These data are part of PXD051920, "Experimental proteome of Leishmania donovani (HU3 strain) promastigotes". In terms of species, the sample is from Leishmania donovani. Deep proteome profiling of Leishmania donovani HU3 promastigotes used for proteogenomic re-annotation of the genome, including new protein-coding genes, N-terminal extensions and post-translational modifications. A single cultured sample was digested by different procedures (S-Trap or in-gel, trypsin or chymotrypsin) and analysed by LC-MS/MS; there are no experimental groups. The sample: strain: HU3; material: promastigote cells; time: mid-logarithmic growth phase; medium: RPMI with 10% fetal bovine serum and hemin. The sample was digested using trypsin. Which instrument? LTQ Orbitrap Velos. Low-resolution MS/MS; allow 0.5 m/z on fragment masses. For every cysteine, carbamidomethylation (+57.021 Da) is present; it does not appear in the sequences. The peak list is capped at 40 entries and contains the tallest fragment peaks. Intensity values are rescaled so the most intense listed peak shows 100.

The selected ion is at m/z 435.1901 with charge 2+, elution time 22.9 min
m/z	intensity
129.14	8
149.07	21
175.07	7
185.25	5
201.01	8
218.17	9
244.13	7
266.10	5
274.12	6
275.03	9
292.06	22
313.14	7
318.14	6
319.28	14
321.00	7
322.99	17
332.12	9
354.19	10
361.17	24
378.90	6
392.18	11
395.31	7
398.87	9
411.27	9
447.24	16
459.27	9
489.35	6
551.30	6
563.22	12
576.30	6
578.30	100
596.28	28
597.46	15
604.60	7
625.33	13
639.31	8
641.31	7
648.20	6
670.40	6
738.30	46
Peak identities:
- y2 +AK, 218.17
- y3 +T, 319.28
- y4 +Q, 447.24
- y5 +M, 578.30
- y6 +C, 738.30
- b2 +MC, 292.06
- b4 +MQ, 551.30
- y1-H2O, 129.14
- b2-H2O, 274.12
- b2-NH3, 275.03
First choice: MCMQTAK - 0.99
Formula: C33H60N10O11S3
Precursor mass error: +5.9 ppm
Intensity explained: 44%
Precursor neutral mass: 868.366 Da
Order taken from the database: A6-K7